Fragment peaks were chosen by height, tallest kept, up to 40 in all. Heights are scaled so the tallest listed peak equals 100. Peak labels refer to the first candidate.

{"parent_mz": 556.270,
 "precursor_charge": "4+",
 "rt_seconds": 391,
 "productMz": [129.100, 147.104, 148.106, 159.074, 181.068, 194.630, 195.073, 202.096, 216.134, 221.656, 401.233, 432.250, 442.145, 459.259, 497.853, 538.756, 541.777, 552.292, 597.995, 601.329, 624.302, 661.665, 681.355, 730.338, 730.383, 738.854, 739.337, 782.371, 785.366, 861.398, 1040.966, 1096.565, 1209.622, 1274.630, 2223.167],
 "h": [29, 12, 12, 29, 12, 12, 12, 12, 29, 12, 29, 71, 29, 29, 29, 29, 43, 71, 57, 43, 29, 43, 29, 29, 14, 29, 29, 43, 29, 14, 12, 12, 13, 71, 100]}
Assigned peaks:
601.329 → y5
459.259 → y8(2+)
552.292 → y10(2+)
1274.630 → y12
738.854 → y14(2+)
782.371 → y15(2+)
216.134 → b2
861.398 → b8
730.338 → y14-NH3(2+)
Likeliest peptide: KSSINESDSGNDATSKPLSER
Reliability: 90%
Not ruled out: none in contention
Mods: none; Chemical formula: C88H148N28O39; Calculated mass: 2221.0458 Da; Explained intensity: 33%; Bond coverage: 8 of 20; Precursor neutral mass: 2221.051 Da

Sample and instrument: The sample: organism: Schwanniomyces etchellsii; strain: CECT 11406; material: yeast cells. Proteolytic enzyme: trypsin. Data were collected on TripleTOF 6600+.